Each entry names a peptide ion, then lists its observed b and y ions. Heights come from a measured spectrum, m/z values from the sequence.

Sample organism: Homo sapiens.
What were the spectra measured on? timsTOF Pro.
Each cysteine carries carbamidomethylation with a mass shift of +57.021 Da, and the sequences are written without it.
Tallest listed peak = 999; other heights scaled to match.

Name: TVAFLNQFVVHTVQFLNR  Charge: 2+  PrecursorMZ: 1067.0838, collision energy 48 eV
201.123 252 b2
272.160 472 b3
289.162 274 y2
402.246 571 y3
419.229 560 b4
532.313 428 b5
549.314 702 y4
646.356 702 b6
677.373 241 y5
774.414 406 b7
776.441 230 y6
877.489 230 y7
921.483 549 b8
1014.548 538 y8
1113.616 494 y9
1119.620 999 b10
1256.679 263 b11
1487.812 230 y12

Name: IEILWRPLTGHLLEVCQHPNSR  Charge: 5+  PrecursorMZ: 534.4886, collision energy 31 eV
243.134 210 b2
356.218 456 b3
376.194 247 y3
469.302 204 b4
473.247 999 y4
499.235 160 y8++
610.306 413 y5
620.299 462 y10++
655.381 253 b5
658.877 204 b11++
715.419 345 b12++
738.364 74 y6
898.395 518 y7
997.463 228 y8

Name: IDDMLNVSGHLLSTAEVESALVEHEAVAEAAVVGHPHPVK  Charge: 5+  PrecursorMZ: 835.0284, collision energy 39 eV
229.118 425 b2
343.234 399 y3
344.145 999 b3
357.706 165 y6++
386.217 335 y7++
435.751 335 y8++
475.186 383 b4
480.293 404 y4
485.285 159 y9++
520.804 154 y10++
541.750 122 b10++
556.322 351 y11++
577.346 765 y5
588.270 303 b5
598.292 271 b11++
620.844 430 y12++
654.834 138 b12++
656.362 271 y13++
698.350 330 b13++
702.313 53 b6
705.896 409 y14++
714.405 361 y6
741.415 260 y15++
748.874 159 b14++
771.426 712 y7
784.393 361 b15++
801.381 271 b7
805.936 149 y16++
848.914 462 b16++
870.494 345 y8
874.466 138 y17++
888.413 345 b8
898.448 106 b17++
938.987 266 y18++
945.435 367 b9
962.970 276 b18++
969.563 186 y9
988.521 547 y19++
1006.486 462 b19++
1040.600 303 y10
1045.063 308 y20++
1080.582 367 y21++
1082.494 122 b10
1111.637 340 y11
1124.098 303 y22++
1188.619 191 y23++
1195.578 159 b11
1238.153 404 y24++
1240.680 202 y12
1302.674 207 y25++
1308.662 202 b12
1311.717 58 y13
1338.193 112 y26++
1410.785 159 y14
1430.705 181 b27++
1466.224 197 b28++
1488.775 441 y29++
1567.778 133 b15

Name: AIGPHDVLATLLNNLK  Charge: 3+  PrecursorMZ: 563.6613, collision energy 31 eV
260.197 158 y2
301.187 142 y5++
374.240 279 y3
402.224 134 b8++
476.262 29 b5
488.267 160 b10++
488.283 513 y4
591.289 363 b6
601.351 55 b12++
601.367 999 y5
675.891 131 y12++
690.357 387 b7
714.451 158 y6
803.441 163 b8
815.499 163 y7
874.478 276 b9
886.536 34 y8
975.526 82 b10

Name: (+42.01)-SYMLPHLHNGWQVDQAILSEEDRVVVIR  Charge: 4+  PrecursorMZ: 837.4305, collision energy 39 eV
293.113 712 b2
424.154 999 b3
428.772 261 y7++
486.340 65 y4
493.293 65 y8++
537.238 431 b4
557.814 666 y9++
568.271 666 b9++
585.408 313 y5
596.782 346 b10++
601.330 424 y10++
657.872 281 y11++
689.822 346 b11++
714.414 287 y12++
741.509 424 y6
749.933 398 y13++
753.851 196 b12++
771.349 529 b6
803.385 170 b13++
813.962 379 y14++
860.899 431 b14++
871.476 346 y15++
884.433 78 b7
921.010 653 y16++
924.928 300 b15++
960.447 411 b16++
985.039 359 y17++
1021.492 196 b8
1073.531 163 b18++
1078.079 392 y18++
1106.590 712 y19++
1163.611 78 y20++
1232.141 157 y21++
1288.683 424 y22++
1381.653 333 b23++
1405.738 379 y24++

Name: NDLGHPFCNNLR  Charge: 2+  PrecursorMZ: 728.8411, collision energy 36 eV
230.077 217 b2
288.203 264 y2
343.161 459 b3
400.183 217 b4
516.289 153 y4
537.242 999 b5
634.294 111 b6
676.320 89 y5
781.363 94 b7
823.388 98 y6
920.441 251 y7
1057.500 60 y8
1114.521 47 y9

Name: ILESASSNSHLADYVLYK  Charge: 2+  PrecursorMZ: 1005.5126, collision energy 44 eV
227.175 999 b2
310.176 545 y2
356.218 878 b3
423.260 868 y3
443.250 494 b4
514.287 414 b5
522.329 565 y4
685.392 141 y5
800.419 717 y6
802.394 414 b8
871.456 414 y7
889.426 202 b9
984.540 565 y8
1026.485 232 b10
1121.599 474 y9
1139.569 111 b11
1210.606 282 b12
1322.674 262 y11
1325.633 474 b13
1496.738 101 y13
1587.765 111 b15

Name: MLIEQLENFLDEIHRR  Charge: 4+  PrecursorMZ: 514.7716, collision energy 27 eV
291.185 539 y4++
355.706 641 y5++
358.216 224 b3
413.220 502 y6++
469.762 465 y7++
487.258 224 b4
543.296 214 y8++
581.363 128 y4
600.318 999 y9++
615.317 310 b5
664.839 363 y10++
710.406 192 y5
721.381 134 y11++
728.401 299 b6
785.410 230 y12++
825.433 160 y6
849.932 128 y13++
938.517 112 y7

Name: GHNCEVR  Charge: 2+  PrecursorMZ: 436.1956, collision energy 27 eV
274.187 344 y2
403.230 467 y3
563.261 257 y4
598.204 50 b5
677.304 999 y5
814.362 229 y6

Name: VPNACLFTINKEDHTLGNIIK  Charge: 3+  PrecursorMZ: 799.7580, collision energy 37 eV
197.128 999 b2
311.171 353 b3
373.281 774 y3
382.208 598 b4
448.272 705 y8++
487.324 225 y4
542.239 401 b5
544.345 343 y5
570.306 705 y10++
634.354 598 y11++
655.323 215 b6
657.429 284 y6
691.375 450 y12++
694.356 343 b12++
758.477 460 y7
798.441 666 y14++
802.392 529 b7
870.922 196 b15++
871.975 872 y15++
895.536 441 y8
903.439 225 b8
928.517 431 y16++
1008.533 627 y17++
1010.563 255 y9
1012.997 470 b18++
1044.051 490 y18++
1069.539 362 b19++
1101.073 450 y19++
1126.081 500 b20++
1149.599 441 y20++
1381.743 108 y12

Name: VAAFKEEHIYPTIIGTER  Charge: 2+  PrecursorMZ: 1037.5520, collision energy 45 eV
242.150 500 b3
405.209 523 y3
462.231 116 y4
517.313 685 b5
646.356 604 b6
775.398 906 b7
789.446 267 y7
886.499 441 y8
912.457 337 b8
1025.542 116 b9
1049.563 337 y9
1188.605 999 b10
1428.748 418 y12

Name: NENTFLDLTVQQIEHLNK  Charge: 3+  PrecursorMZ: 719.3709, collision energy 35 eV
244.093 999 b2
261.156 556 y2
358.136 452 b3
374.240 707 y3
377.216 226 y6++
459.183 377 b4
511.299 104 y4
554.809 245 y9++
605.333 113 y10++
606.252 217 b5
640.341 801 y5
661.875 716 y11++
719.336 104 b6
719.388 631 y12++
753.425 349 y6
775.930 886 y13++
834.363 94 b7
849.465 811 y14++
881.484 763 y7
899.989 490 y15++
947.447 94 b8
957.010 358 y16++
1009.543 104 y8
1021.531 490 y17++
1108.611 198 y9
1209.659 330 y10
1322.743 519 y11
1437.770 217 y12